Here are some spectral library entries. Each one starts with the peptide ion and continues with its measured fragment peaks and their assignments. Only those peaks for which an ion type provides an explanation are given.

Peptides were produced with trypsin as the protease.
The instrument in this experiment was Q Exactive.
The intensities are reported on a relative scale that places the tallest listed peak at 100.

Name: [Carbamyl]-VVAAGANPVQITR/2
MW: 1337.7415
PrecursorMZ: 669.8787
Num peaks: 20
101.071 55 imm Q
115.087 24 a1
143.082 49 b1
171.113 11 VA internal
175.119 16 y1
228.134 5 VQ internal
242.150 100 b2
276.166 5 y2
299.172 5 VAAG internal
313.187 88 b3
325.187 6 PVQ internal
384.225 21 b4
389.252 5 y3
441.248 19 b5
517.306 6 y4
713.429 53 y6
827.473 34 y7
955.533 82 y9
1026.572 49 y10
1097.609 31 y11
Chance of being right: 0.90

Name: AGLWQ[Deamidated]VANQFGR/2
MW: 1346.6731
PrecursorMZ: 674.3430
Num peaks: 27
120.081 3 imm F
158.093 2 y1-NH3
159.092 95 imm W
175.119 12 y1
232.140 10 y2
242.150 11 b3
243.109 3 NQ internal
288.134 3 WQ[Deamidated]-CO internal
316.128 25 WQ[Deamidated] internal
362.182 3 y3-NH3
379.209 12 y3
415.196 2 WQ[Deamidated]V internal
428.230 11 b4
486.237 3 GLWQ[Deamidated] internal
507.271 6 y4
529.274 7 a5
539.257 2 b5-H2O
545.259 6 y9-NH3++
557.270 13 b5
604.289 2 y5-NH3
621.311 27 y5
656.342 5 b6
692.346 87 y6
791.417 91 y7
903.434 9 y8-NH3
920.460 100 y8
1106.538 35 y9
Chance of being right: 0.99

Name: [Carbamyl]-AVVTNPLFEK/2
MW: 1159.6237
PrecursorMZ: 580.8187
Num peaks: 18
102.055 56 imm E
115.050 34 b1
120.081 39 imm F
129.102 74 y1-H2O
130.086 42 y1-NH3
147.113 63 y1
186.123 14 a2
214.118 100 b2
276.156 8 y2
313.186 13 b3
358.212 8 PLF internal
423.222 35 y3
625.330 57 b6
633.360 74 y5
738.410 32 b7
747.404 13 y6
848.445 63 y7
947.511 32 y8
Chance of being right: 0.85